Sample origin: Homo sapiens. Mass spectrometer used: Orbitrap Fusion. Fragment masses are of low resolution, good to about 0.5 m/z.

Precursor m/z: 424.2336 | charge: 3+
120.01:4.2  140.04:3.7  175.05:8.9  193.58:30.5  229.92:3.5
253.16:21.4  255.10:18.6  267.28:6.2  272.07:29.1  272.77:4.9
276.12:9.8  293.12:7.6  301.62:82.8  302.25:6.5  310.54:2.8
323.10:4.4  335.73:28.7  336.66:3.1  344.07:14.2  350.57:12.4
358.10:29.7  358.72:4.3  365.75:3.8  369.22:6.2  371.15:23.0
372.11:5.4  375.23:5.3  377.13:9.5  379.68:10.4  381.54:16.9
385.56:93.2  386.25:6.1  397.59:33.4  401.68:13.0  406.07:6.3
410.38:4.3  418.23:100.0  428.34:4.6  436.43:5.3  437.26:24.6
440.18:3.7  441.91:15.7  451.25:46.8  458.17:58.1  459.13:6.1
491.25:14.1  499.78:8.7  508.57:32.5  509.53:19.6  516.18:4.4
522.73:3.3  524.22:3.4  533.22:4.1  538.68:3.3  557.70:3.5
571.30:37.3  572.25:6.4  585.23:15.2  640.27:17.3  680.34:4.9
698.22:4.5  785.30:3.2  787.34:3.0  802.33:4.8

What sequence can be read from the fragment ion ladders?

Neutral mass 1269.679 Da (precursor m/z 424.2336, 3+).

y series, read from the C-terminus, starting from water plus a proton (19.018):
y1 175.05: +156.03 = R
y2 272.07: +97.02 = P
y3 371.15: +99.08 = V
y4 458.17: +87.02 = S
y5 571.30: +113.13 = L/I
How far from the last y ion to MH+? 699.39 = a gap that fits K(+229.16) + L/I, after taking off the terminal +229.16 (order open)

The b series goes from the N-terminus, and its starting value is a proton (1.007):
b1 386.25: +385.24 = R with the terminal +229.16
b2 533.22: +146.97 = F

Joining the ladders at b 533.22 and y 571.30: 167.17 = residues left unassigned

These singly charged ions give only part of the sequence: [TMT6plex]-RF<gap 167.17>LSVPR. Read L as L or I.

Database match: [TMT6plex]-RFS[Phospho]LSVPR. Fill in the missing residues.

The gap of 167.17 is S[Phospho], calculated 166.998.
Calculated mass 1269.680 Da; observed 1269.679 Da.

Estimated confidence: confident
Fragment assignments:
120.01 F immonium
175.05 y1
193.58 b1^2+
255.10 y2-NH3
272.07 y2
301.62 b3-H3PO4^2+
350.57 b3^2+
358.10 a1 or b4-H3PO4^2+
371.15 y3
372.11 y3 isotope
386.25 b1
401.68 b5-H3PO4^2+
418.23 parent-H2O^3+
441.91 b5-H2O^2+
458.17 y4
459.13 y4 isotope
491.25 b6-H2O^2+
499.78 b7-H3PO4^2+
533.22 b2
571.30 y5
572.25 y5 isotope
640.27 y6-H3PO4
787.34 y7-H3PO4
802.33 b5-H3PO4